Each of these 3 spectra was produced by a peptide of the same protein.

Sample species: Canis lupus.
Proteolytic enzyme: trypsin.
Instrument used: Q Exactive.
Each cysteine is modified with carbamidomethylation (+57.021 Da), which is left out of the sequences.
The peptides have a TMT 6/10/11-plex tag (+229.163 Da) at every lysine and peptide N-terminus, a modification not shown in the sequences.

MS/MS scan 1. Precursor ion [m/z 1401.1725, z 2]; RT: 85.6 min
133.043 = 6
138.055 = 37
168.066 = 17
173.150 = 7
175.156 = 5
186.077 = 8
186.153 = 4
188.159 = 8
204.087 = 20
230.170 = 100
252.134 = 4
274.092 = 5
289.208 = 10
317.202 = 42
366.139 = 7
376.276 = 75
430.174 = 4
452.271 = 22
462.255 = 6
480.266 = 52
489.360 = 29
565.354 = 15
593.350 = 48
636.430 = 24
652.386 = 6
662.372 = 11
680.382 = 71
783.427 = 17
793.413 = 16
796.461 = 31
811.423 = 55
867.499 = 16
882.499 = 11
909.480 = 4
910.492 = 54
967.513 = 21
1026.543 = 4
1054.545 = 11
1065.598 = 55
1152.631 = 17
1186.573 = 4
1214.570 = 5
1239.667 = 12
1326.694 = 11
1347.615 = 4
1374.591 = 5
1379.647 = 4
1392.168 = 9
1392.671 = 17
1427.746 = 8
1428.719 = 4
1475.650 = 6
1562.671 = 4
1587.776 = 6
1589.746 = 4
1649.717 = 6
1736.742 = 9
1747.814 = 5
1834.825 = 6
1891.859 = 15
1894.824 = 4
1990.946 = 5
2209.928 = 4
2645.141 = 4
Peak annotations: y_1 = 376.276; y_2 = 489.360; y_3 = 636.430; y_4 = 796.461; y_5 = 867.499; y_7 = 1065.598; y_8 = 1152.631; y_9 = 1239.667; y_10 = 1326.694; y_11 = 1427.746; y_12 = 1587.776; y_13 = 1747.814; y_14 = 1834.825; y_15 = 1891.859; b_1 = 317.202; b_2 = 480.266; b_3 = 593.350; b_4 = 680.382; b_5 = 811.423; b_6 = 910.492; b_7 = 967.513; b_8 = 1054.545; b_9 = 1214.570; b_11 = 1475.650; b_13 = 1649.717; b_14 = 1736.742; b_2-H2O = 462.255; b_4-H2O = 662.372; b_5-H2O = 793.413; a_1 = 289.208; a_2 = 452.271; a_3 = 565.354; a_4 = 652.386; a_5 = 783.427; a_6 = 882.499; a_8 = 1026.543; a_9 = 1186.573; precursor-H2O(2+) = 1392.168; precursor-NH3(2+) = 1392.671; internal PTAC = 430.174; imm C(cam) = 133.043; whole tag = 230.170
Putative peptide: SYLSMVGSCCTSSSPTACFLK
Chance of being right: 0.99

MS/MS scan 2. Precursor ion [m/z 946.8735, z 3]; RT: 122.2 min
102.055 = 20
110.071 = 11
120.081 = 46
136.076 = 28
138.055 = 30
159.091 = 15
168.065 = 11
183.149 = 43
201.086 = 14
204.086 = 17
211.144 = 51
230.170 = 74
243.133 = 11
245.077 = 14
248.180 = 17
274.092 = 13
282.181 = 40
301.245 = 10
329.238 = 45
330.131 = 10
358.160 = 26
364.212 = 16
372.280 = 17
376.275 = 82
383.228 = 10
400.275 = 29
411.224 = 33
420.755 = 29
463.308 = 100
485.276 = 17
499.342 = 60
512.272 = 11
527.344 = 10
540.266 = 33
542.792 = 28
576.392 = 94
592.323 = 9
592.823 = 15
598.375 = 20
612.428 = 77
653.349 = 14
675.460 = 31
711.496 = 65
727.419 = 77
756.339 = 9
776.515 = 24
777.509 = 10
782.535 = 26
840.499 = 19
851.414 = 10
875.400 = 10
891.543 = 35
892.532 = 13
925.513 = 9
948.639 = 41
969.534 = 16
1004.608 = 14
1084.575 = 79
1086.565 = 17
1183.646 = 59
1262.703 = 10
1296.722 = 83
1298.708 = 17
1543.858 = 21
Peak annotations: y_1 = 376.275; y_2 = 463.308; y_3 = 576.392; y_4 = 675.460; y_5 = 776.515; b_1 = 329.238; b_3 = 527.344; b_4 = 598.375; b_5 = 727.419; b_6 = 840.499; b_7 = 969.534; b_8 = 1084.575; b_9 = 1183.646; b_10 = 1296.722; a_1 = 301.245; a_3 = 499.342; internal LP-CO = 183.149; internal AE = 201.086; internal LP = 211.144; internal EL = 243.133; internal ED = 245.077; internal PLA = 282.181; internal AEE = 330.131; internal LED = 358.160; internal PLAE = 411.224; internal PTAEL = 512.272; internal PLAEE = 540.266; internal PLAEEI = 653.349; imm E = 102.055; whole tag = 230.170
Putative peptide: VPTAELEDVLPLAEEINTVLSK
Chance of being right: 0.99

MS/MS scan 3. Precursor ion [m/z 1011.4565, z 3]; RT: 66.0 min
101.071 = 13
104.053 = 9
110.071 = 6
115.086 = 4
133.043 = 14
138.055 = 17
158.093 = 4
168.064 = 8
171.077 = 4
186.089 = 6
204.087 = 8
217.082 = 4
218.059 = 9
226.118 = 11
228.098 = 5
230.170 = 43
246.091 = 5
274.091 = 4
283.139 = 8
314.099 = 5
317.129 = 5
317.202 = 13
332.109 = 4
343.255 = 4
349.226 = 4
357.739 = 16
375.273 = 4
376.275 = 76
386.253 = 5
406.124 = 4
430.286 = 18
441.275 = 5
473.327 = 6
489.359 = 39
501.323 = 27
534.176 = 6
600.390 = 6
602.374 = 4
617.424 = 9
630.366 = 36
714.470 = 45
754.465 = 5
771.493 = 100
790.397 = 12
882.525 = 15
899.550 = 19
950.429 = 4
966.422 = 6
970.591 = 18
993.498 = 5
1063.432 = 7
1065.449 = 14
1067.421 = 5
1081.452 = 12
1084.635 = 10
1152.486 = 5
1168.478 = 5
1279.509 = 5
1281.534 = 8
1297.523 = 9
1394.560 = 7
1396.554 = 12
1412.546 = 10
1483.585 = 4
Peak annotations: y_1 = 376.275; y_2 = 489.359; y_3 = 617.424; y_4 = 714.470; y_4(2+) = 357.739; y_5 = 771.493; y_5(2+) = 386.253; y_6 = 899.550; y_7 = 970.591; y_8 = 1084.635; b_1 = 317.202; b_2 = 430.286; b_3 = 501.323; b_4 = 630.366; b_5 = 790.397; b_6 = 950.429; b_7 = 1065.449; b_8 = 1152.486; b_9 = 1281.534; b_10 = 1396.554; b_11 = 1483.585; y_3-NH3 = 600.390; y_4-NH3(2+) = 349.226; y_5-NH3 = 754.465; y_6-NH3 = 882.525; a_3 = 473.327; a_4 = 602.374; internal NA-CO = 158.093; internal NA = 186.089; internal SE = 217.082; internal GC = 218.059; internal PQ = 226.118; internal QGP = 283.139; internal DSE-H2O = 314.099; internal DSE = 332.109; imm Q = 101.071; imm M = 104.053; imm C(cam) = 133.043; whole tag = 230.170
Putative peptide: SLAECCDSEDSTGCM(ox)NAQGPQLK
Chance of being right: 0.99

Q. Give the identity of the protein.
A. Vitamin D-binding protein (GC, A0A8P0TJY2).

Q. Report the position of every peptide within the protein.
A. SYLSMVGSCCTSSSPTACFLK (198-218), VPTAELEDVLPLAEEINTVLSK (260-281), SLAECCDSEDSTGCMNAQGPQLK (388-410).

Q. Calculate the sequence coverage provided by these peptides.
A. 13% (66 of 491 residues).